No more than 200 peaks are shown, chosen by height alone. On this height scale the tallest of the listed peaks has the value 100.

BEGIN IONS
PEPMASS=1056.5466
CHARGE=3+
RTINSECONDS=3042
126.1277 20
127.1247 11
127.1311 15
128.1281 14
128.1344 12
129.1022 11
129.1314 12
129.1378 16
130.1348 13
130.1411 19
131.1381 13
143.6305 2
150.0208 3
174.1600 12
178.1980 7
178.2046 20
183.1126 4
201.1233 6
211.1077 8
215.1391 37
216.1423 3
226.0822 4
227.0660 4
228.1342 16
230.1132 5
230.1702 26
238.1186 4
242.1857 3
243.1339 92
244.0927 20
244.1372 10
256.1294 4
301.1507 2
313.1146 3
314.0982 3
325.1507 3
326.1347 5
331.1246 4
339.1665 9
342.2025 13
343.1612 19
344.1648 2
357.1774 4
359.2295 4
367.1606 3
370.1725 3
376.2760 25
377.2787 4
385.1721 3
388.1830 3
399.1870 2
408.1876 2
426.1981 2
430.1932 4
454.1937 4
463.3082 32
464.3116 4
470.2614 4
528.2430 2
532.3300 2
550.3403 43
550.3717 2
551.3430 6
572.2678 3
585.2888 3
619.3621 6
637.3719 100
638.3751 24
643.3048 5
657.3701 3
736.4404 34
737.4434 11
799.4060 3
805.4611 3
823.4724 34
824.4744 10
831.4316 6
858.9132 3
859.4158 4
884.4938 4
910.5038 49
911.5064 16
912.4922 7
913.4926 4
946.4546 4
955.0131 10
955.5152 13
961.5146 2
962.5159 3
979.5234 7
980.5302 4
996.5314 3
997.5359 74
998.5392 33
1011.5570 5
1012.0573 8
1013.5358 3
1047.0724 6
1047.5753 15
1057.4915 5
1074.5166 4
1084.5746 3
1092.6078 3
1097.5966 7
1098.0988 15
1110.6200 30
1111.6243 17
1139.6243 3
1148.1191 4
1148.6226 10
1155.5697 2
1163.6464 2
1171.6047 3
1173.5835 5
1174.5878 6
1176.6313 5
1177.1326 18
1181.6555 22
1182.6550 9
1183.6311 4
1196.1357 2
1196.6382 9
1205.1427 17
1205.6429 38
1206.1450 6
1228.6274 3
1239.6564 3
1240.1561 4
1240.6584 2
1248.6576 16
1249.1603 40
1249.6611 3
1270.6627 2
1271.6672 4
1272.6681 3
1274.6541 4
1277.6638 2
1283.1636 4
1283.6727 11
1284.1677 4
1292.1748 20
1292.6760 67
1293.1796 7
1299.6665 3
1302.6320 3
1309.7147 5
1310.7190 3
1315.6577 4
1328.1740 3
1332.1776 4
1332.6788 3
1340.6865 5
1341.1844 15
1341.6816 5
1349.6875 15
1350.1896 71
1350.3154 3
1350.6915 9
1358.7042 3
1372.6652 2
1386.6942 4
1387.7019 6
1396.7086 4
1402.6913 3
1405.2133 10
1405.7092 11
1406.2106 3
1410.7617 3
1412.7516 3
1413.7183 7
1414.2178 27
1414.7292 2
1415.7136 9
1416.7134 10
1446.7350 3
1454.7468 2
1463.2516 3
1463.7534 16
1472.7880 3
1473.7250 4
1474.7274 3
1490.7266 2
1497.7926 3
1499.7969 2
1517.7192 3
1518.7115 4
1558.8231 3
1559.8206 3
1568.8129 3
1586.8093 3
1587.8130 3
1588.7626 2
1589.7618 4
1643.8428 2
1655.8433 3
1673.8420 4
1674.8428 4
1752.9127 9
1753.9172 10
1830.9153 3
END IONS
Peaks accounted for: 637.3719 = y4+, 243.1339 = b2+, 997.5359 = y8+, 910.5038 = y7+, 550.3403 = y3+, 1249.1603 = y24++ M+1, 1205.6429 = y23++ M+1, 215.1391 = a2+, 823.4724 = y6+, 736.4404 = y5+, 998.5392 = y8+ M+1, 463.3082 = y2+, 1110.6200 = y9+, 230.1702 = tag ion, 376.2760 = y1+, 638.3751 = y4+ M+1, 1181.6555 = y10+, 126.1277 = reporter ion, 244.0927 = internal QD, 1292.1748 = y25++, 343.1612 = internal VQD, 130.1411 = reporter ion, 1205.1427 = y23++, 1111.6243 = y9+ M+1, 228.1342 = internal VQ, 129.1378 = reporter ion, 911.5064 = y7+ M+1, 1248.6576 = y24++, 1341.1844 = y26-NH3++, 1349.6875 = y26++, 127.1311 = reporter ion, 1098.0988 = y20++ M+1, 128.1281 = reporter ion, 131.1381 = reporter ion, 955.5152 = y17++ M+1, 130.1348 = reporter ion, 342.2025 = b3+, 129.1314 = reporter ion, 128.1344 = reporter ion, 1283.6727 = y25-NH3++, 1405.7092 = y27-NH3++ M+1, 127.1247 = reporter ion, 737.4434 = y5+ M+1, 1148.6226 = y21++ M+1, 244.1372 = b2+ M+1, 824.4744 = y6+ M+1, 1405.2133 = y27-NH3++, 955.0131 = y17++, 1416.7134 = b14+ M+1, 1753.9172 = y16+ M+1, 1415.7136 = b14+, 1182.6550 = y10+ M+1, 339.1665 = internal EVQ-H2O, 1196.6382 = y23-NH3++, 1752.9127 = y16+, 1012.0573 = y18++ M+1, 979.5234 = y8-H2O+, 1413.7183 = y27++, 1097.5966 = y20++, 201.1233 = internal LS, 619.3621 = y4-H2O+, 551.3430 = y3+ M+1, 1206.1450 = y23++ M+2, 1047.0724 = y19++, 1309.7147 = y11+, 1341.6816 = y26-NH3++ M+1, 230.1132 = internal TQ, 1176.6313 = y22++, 1340.6865 = y26-H2O++, 1011.5570 = y18++, 331.1246 = internal QDS, 1148.1191 = y21++, 238.1186 = internal PSA-H2O, 357.1774 = internal EVQ, 377.2787 = y1+ M+1, 464.3116 = y2+ M+1, 183.1126 = internal LS-H2O, 256.1294 = internal PSA, 430.1932 = internal VQDS, 1283.1636 = y25-H2O++, 470.2614 = b4+, 980.5302 = y8-H2O+ M+1, 1284.1677 = y25-NH3++ M+1, 1240.1561 = y24-H2O++ M+1, 216.1423 = a2+ M+1, 805.4611 = y6-H2O+, 1410.7617 = y12+, 1463.2516 = y28++, 388.1830 = internal ASTQ, 1497.7926 = y13+, 1239.6564 = y24-H2O++, 585.2888 = b5+, 572.2678 = internal PSASTQ, 313.1146 = internal QDS-H2O, 1249.6611 = y24++ M+2, 1310.7190 = y11+ M+1, 1406.2106 = y27-NH3++ M+2, 1092.6078 = y9-H2O+, 532.3300 = y3-H2O+, 344.1648 = internal VQD M+1, 1196.1357 = y23-H2O++, 1163.6464 = y10-H2O+, 1454.7468 = y28-NH3++, 301.1507 = internal TQA, 1240.6584 = y24-H2O++ M+2
Potential peptides:
1. IEVQDSSGGTTALRPSASTQALSSSVSSSK(tmt) (firm)
PTMs: a TMT 6/10/11-plex tag on K30 | Formula: C127[13C]4H224N37[15N]O52 | Precursor mass error: +0.7 ppm | Explained intensity: 72% | Cleavages seen: 26 of 29 | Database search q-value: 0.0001 | From protein: DNA damage-binding protein 1 (Ddb1, Q3U1J4) | Position in protein: 740-769 | Precursor neutral mass: 3166.618 Da

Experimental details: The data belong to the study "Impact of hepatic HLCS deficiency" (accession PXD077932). The sample is from Mus musculus. The digesting enzyme was trypsin. These are HCD spectra acquired on Orbitrap Fusion Lumos.